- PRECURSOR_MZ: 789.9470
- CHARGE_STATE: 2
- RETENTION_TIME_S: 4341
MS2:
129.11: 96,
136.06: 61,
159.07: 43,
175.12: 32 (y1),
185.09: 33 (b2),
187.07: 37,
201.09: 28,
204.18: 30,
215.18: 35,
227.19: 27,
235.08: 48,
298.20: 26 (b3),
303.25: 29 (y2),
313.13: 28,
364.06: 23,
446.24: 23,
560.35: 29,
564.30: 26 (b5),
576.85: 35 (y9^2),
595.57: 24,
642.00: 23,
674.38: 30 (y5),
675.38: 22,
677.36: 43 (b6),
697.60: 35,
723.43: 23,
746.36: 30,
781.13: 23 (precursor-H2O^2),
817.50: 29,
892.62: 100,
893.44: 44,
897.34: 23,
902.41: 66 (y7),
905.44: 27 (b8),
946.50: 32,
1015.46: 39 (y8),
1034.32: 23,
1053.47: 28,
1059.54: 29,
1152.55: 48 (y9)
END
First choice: ALLEHLIDELEKR (99%)
Share of listed intensity explained: 32%
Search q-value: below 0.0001
Observed mass: 1577.879 Da

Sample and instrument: Cleaved with trypsin. MS instrument: Orbitrap Fusion | fragmentation: HCD. Fragment m/z values are accurate only to about 0.5.